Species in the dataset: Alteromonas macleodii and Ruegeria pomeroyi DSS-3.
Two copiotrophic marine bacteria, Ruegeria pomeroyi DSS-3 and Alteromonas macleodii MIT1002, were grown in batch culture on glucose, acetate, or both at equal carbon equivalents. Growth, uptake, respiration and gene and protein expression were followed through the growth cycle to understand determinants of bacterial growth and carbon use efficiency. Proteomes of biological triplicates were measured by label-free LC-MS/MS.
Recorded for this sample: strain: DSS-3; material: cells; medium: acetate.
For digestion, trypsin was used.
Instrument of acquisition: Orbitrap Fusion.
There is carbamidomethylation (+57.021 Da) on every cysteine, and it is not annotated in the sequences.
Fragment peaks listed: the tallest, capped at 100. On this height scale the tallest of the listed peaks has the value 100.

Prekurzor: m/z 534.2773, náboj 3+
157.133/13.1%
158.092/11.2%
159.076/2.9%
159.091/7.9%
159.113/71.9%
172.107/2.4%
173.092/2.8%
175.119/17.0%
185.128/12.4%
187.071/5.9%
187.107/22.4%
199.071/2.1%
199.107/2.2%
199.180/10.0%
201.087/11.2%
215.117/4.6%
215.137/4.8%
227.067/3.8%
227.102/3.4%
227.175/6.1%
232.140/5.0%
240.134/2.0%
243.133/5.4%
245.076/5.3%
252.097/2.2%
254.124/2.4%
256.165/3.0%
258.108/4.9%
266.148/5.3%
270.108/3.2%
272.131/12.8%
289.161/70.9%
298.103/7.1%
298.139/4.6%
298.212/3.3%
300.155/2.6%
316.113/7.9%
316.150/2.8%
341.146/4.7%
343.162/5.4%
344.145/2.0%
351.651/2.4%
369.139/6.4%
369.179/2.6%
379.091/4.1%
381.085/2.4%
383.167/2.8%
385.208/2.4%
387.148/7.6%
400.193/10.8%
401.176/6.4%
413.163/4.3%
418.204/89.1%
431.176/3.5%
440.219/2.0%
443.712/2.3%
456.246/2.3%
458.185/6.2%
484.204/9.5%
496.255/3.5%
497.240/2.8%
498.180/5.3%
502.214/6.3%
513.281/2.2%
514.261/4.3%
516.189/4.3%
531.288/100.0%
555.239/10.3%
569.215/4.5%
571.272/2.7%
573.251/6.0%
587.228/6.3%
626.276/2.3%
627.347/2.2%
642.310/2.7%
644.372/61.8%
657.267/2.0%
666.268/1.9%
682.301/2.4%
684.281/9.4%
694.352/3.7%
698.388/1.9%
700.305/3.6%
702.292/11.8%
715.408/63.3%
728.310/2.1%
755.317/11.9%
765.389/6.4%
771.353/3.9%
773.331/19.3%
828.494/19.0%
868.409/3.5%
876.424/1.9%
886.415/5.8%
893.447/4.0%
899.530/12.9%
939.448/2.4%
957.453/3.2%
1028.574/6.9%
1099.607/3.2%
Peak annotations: 175.119 is y1 +R | 232.140 is y2 +G | 289.161 is y3 +G | 418.204 is y4 +E | 531.288 is y5 +L | 266.148 is y5++ | 644.372 is y6 +L | 715.408 is y7 +A | 828.494 is y8 +L | 899.530 is y9 +A | 1028.574 is y10 +E | 1099.607 is y11 +A | 187.107 is b2 +SV | 316.150 is b3 +E | 431.176 is b4 +D | 502.214 is b5 +A | 573.251 is b6 +A | 702.292 is b7 +E | 773.331 is b8 +A | 886.415 is b9 +L | 957.453 is b10 +A | 158.092 is y1-NH3 | 215.117 is y2-NH3 | 272.131 is y3-NH3 | 400.193 is y4-H2O | 401.176 is y4-NH3 | 513.281 is y5-H2O | 514.261 is y5-NH3 | 627.347 is y6-NH3 | 698.388 is y7-NH3 | 298.139 is b3-H2O | 413.163 is b4-H2O | 484.204 is b5-H2O | 555.239 is b6-H2O | 684.281 is b7-H2O | 755.317 is b8-H2O | 868.409 is b9-H2O | 939.448 is b10-H2O | 159.113 is a2 | 157.133 is int. AL-CO | 159.076 is int. DA-CO | 173.092 is int. AE-CO | 185.128 is int. AL | 187.071 is int. DA | 199.180 is int. LL-CO | 201.087 is int. AE | 215.137 is int. LE-CO | 227.067 is int. ED-H2O | 227.175 is int. LL | 243.133 is int. LE | 245.076 is int. ED | 256.165 is int. ALA | 258.108 is int. DAA | 298.103 is int. EDA-H2O | 298.212 is int. LAL | 300.155 is int. LEG | 316.113 is int. EDA | 343.162 is int. AAEA | 344.145 is int. VED | 385.208 is int. AEAL | 387.148 is int. EDAA
Top candidate: SVEDAAEALALLEGGR (99%)
Mods: none | Theoretical neutral mass: 1599.8104 Da | Matched intensity: 87% | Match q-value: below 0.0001 | From protein: Amidase family protein (SPO3418, Q5LMZ4) | Position in protein: 220-235 | Protein's organism: Ruegeria pomeroyi | Order taken from the database: S1-V2